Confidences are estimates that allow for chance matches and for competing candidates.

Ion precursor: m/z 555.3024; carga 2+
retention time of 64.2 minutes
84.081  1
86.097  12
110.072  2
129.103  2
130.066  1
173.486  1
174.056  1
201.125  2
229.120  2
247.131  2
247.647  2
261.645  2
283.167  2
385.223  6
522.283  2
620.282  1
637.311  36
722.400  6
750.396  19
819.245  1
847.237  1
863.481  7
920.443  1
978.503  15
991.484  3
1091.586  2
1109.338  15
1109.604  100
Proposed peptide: RLDHDIIDL
ID confidence: firm
Other contenders: n/a
Modified residues: none | Formula: C48H80N14O16 | Share of listed intensity explained: 85% | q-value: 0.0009 | Measured neutral mass: 1108.590 Da | Residues whose order the peaks leave open: R1-D3
Peak annotations: precursor+ 1109.604, b(5)+ 637.311, b(6)+ 750.396, b(8)+ 978.503, imm. L/I 86.097, b(7)+ 863.481, b(3)+ 385.223, a(6)+ 722.400, b(4)+ 522.283, b(4)++ 261.645, imm. H 110.072, y(2)+ 247.131, y(2)-H2O+ 229.120, b(5)-NH3+ 620.282

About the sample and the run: The sample under study is from Homo sapiens. No digest: the peptides were measured without adding a protease. The mass spectrometer used for acquisition was Orbitrap Fusion.